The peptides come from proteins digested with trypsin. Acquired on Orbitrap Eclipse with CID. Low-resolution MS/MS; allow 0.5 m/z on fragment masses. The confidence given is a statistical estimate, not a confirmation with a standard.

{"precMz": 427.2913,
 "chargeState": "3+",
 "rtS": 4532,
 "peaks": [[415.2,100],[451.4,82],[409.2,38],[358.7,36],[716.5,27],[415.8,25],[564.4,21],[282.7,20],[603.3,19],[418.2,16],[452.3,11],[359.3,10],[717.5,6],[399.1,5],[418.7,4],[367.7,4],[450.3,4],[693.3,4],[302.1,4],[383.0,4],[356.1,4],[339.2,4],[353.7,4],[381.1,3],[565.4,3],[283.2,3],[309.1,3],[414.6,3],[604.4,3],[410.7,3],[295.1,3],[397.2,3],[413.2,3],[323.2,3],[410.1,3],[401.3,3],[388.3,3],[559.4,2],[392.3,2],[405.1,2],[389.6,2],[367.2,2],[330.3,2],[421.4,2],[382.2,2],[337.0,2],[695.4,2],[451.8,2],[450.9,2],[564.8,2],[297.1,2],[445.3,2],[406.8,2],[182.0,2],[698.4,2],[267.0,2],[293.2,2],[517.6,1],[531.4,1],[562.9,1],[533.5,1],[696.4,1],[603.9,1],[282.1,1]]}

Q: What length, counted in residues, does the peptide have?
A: Residue count: 7.

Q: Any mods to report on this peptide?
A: Yes, report a TMTpro tag on the N-terminus and a TMTpro tag on K7.

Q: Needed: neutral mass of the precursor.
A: The neutral mass is 1278.852 Da, from (m/z − 1.00728) × 3.

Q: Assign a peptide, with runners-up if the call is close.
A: [+304.2071]-GVAALIK[+304.2071]
Assignment confidence: 95%

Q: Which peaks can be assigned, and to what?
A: y2++ = 282.7; b5++ = 358.7; b6++ = 415.2; y1 = 451.4; y2 = 564.4; b4 = 603.3; b5 = 716.5; b5 13C = 717.5

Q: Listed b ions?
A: b4, b5 and b6.

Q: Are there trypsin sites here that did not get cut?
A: No, none.

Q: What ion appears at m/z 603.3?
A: mz=603.3; ion=b4; description=the first 4 residues (GVAA), charge 1+